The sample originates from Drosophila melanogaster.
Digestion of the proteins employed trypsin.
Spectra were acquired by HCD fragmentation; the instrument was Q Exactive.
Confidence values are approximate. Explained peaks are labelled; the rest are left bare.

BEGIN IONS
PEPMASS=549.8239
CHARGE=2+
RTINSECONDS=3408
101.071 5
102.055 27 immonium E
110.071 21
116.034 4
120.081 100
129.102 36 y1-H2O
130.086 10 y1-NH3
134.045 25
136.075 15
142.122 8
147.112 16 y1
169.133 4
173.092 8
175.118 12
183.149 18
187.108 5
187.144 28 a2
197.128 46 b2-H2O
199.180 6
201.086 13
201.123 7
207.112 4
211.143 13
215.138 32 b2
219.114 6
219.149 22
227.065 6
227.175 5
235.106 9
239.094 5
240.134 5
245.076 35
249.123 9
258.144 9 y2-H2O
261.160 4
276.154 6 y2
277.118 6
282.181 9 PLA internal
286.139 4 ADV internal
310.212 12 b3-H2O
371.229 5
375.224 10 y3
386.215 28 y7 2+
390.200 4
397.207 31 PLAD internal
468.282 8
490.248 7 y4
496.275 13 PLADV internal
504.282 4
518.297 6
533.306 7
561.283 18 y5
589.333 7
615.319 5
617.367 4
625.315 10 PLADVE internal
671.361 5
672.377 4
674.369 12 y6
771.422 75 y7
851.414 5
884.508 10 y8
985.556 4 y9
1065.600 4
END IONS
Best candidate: ITIPLADVEK 99%
Modifications: none
Mass error: +0.0 ppm
Bond coverage: 9 of 9
Measured neutral mass: 1097.633 Da